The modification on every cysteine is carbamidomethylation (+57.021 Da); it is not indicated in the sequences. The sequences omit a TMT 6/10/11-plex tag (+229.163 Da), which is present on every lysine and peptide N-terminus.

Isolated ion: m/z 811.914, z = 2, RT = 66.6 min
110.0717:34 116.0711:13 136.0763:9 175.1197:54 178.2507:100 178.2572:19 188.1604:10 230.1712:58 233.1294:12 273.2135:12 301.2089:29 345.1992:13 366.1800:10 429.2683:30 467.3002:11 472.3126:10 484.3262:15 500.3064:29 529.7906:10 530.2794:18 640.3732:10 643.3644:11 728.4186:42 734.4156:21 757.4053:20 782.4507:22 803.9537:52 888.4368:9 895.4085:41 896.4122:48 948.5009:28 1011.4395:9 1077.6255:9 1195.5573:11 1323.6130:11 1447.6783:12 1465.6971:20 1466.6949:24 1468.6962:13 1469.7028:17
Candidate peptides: {"AQAIDYGHSFER": "confident"}
Modified residues: only the fixed ones
Chemical formula: C69[13C]4H108N19[15N]O22
Calculated mass: 1621.8052 Da
Backbone bonds with an ion: 6 of 11
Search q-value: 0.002
Protein: Endoribonuclease YbeY (ybeY, B8FUL3)
Location: 104-115
Taxon: Desulfitobacterium hafniense
Order not fixed by the main ion series: I4-D5, Y6-G7, H8-E11
Peak assignments:
- y1, 175.1197
- y7, 895.4085
- b1, 301.2089
- b2, 429.2683
- b3, 500.3064
- b5, 728.4186
- b7, 948.5009
- a1, 273.2135
- a3, 472.3126
- immonium H, 110.0717
- immonium Y, 136.0763
- cleaved tag, 230.1712
Likely also present: DNALNPERPVLR [z=2] - y4 484.3262, b3 530.2794, b4 643.3644, b5 757.4053

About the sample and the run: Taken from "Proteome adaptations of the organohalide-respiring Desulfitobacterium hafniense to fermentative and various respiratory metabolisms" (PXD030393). Organism: Desulfitobacterium hafniense DCB-2. Recorded for this sample: strain: DCB-2; material: cells; extract: OFF-Gel peptide fraction; fraction: 05. Digestion: trypsin. The mass spectrometer used was Orbitrap Fusion Lumos, with HCD as the fragmentation method.